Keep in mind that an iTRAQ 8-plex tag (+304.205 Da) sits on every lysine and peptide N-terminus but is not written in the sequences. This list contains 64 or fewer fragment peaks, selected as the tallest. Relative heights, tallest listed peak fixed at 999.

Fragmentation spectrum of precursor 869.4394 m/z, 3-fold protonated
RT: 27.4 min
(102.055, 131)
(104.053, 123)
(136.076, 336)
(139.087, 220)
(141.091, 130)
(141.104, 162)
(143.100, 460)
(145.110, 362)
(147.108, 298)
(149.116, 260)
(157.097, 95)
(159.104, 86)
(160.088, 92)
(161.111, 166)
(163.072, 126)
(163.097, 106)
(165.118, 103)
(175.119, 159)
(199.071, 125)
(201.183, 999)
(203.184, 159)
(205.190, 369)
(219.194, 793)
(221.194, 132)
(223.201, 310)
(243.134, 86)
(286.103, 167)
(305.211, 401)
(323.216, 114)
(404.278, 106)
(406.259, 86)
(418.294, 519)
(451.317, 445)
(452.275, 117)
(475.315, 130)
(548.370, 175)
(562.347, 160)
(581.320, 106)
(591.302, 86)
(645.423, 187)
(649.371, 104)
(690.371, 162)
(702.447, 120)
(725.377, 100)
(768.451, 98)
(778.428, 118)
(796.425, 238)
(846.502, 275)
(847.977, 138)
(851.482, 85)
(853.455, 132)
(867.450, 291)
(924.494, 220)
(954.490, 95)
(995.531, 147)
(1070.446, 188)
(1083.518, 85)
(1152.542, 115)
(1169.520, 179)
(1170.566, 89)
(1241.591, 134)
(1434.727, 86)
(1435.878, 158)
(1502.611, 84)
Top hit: FEGSAASESALEQAAKEESG - 0.99
Modified residues: only the fixed ones
Error: -0.2 ppm
Intensity explained: 20%
Species: Acanthochromis polyacanthus
Neutral mass: 2605.296 Da
Peak identities:
mz,ion
163.072,y2
853.455,y5
924.494,y6
995.531,y7
452.275,b1
581.320,b2
725.377,b4
796.425,b5
867.450,b6
954.490,b7
1083.518,b8
1170.566,b9
1241.591,b10
1152.542,b9-H2O
102.055,immonium E
305.211,intact tag

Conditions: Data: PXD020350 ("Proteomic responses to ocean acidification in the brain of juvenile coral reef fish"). The material is from Acanthochromis polyacanthus. The peptides result from digestion with trypsin. The data come from Q Exactive HF.